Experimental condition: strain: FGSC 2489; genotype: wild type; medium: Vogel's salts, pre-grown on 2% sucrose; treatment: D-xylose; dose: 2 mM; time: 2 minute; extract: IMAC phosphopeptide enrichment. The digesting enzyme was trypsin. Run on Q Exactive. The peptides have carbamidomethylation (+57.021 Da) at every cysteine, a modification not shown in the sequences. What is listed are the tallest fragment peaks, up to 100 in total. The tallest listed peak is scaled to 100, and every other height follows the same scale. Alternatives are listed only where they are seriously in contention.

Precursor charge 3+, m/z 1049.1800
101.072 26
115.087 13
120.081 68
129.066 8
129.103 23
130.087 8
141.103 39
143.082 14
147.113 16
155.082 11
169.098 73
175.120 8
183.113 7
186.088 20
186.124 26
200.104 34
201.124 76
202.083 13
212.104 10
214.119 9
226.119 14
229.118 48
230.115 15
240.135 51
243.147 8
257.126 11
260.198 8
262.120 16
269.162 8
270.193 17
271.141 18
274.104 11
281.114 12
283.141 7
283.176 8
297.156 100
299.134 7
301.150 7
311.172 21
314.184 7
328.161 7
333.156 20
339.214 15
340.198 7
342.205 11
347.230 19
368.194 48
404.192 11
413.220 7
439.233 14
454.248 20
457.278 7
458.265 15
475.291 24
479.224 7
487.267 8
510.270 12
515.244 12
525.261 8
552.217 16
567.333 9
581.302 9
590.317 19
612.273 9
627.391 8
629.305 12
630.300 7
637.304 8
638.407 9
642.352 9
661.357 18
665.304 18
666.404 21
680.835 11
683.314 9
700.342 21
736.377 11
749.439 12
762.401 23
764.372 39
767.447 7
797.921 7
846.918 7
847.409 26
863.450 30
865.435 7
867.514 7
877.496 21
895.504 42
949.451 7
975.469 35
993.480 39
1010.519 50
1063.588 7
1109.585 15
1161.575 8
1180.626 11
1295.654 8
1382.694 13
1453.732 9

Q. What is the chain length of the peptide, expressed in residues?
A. Number of residues: 29.

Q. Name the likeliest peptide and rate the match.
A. RLS[Phospho]DLVTQPAQAFNAASDAVFTTADQSLK
Confidence in the match: 0.99
Lower-ranked matches: nothing close

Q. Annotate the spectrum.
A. 101.07 = immonium Q, 115.09 = int(AA-CO), 120.08 = immonium F, 129.10 = y1-H2O+, 130.09 = y1-NH3+, 141.10 = int(PA-CO), 143.08 = int(AA), 147.11 = y1+, 169.10 = int(PA), 183.11 = int(VT-H2O), 186.09 = int(NA), 200.10 = int(AQ), 201.12 = int(VT), 212.10 = int(TQ-H2O), 226.12 = int(QP), 229.12 = int(DL), 230.12 = int(TQ), 257.13 = int(NAA), 260.20 = y2+, 262.12 = int(FN), 270.19 = b2+, 271.14 = int(AQA), 274.10 = int(ASD), 297.16 = int(QPA), 333.16 = b5++, 339.21 = b3-H3PO4+, 347.23 = y3+, 368.19 = int(PAQA), 404.19 = int(AFNA), 454.25 = b4-H3PO4+, 457.28 = y4-H2O+, 458.27 = y4-NH3+, 475.29 = y4+, 552.22 = b4+, 567.33 = b5-H3PO4+, 590.32 = y5+, 629.31 = int(PAQAFN), 661.36 = y6+, 665.30 = b5+, 666.40 = b6-H3PO4+, 680.84 = b12++, 736.38 = a6+, 762.40 = y7+, 764.37 = b6+, 767.45 = b7-H3PO4+, 797.92 = b15-H3PO4++, 846.92 = b15++, 847.41 = b7-H2O+, 863.45 = y8+, 895.50 = b8-H3PO4+, 975.47 = b8-H2O+, 993.48 = b8+, 1010.52 = y9+, 1063.59 = b10-H3PO4+, 1109.59 = y10+, 1161.58 = b10+, 1180.63 = y11+, 1295.65 = y12+, 1382.69 = y13+, 1453.73 = y14+

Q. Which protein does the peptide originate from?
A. VPS9 domain-containing protein (NCU06435, U9W2R8), residues 441 to 469.

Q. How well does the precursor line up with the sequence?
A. Error in ppm: +1.7 (calculated m/z 1049.1782).

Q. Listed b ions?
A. b2, b4, b5, b6, b8, b10, b12 and b15.

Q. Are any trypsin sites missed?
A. Cleavage was missed after R1, for a total of 1.